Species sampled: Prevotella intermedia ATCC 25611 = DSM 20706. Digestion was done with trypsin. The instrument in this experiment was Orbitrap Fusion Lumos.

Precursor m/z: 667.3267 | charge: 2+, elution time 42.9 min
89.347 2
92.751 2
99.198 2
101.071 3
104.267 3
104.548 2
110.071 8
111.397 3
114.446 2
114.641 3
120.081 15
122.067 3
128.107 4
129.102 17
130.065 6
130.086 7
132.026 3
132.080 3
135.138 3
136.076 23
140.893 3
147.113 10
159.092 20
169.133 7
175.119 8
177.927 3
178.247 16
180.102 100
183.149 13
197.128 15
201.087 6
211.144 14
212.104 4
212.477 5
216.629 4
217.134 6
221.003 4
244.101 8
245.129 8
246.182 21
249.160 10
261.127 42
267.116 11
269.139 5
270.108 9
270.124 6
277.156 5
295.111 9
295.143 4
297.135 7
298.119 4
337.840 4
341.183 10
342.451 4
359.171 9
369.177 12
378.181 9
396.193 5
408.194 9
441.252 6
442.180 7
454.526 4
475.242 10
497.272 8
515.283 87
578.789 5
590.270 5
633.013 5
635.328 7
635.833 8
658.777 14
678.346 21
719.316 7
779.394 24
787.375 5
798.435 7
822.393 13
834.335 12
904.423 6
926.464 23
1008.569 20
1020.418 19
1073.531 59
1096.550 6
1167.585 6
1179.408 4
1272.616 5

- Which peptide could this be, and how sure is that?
  IM(ox)FFTYPGDVK, 99%

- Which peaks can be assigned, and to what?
  120.08: F immonium
129.10: y1-H2O
130.09: y1-NH3
136.08: Y immonium
147.11: y1
197.13: b2-CH4SO
246.18: y2
261.13: b2
270.11: internal-PGD
369.18: internal-PGDV
378.18: internal-FFT-H2O
396.19: internal-FFT
408.19: b3
442.18: internal-M(ox)FF
497.27: y5-H2O
515.28: y5
635.33: precursor-CH4SO++
635.83: precursor-CH4SO++ isotope
678.35: y6
779.39: y7
926.46: y8
1073.53: y9
Further peaks fit a co-eluting peptide: QWWDEDWNR/2 at m/z 667.78, with y1 175.12, y3 475.24, y4 590.27, y5 719.32, y6 834.34, y7 1020.42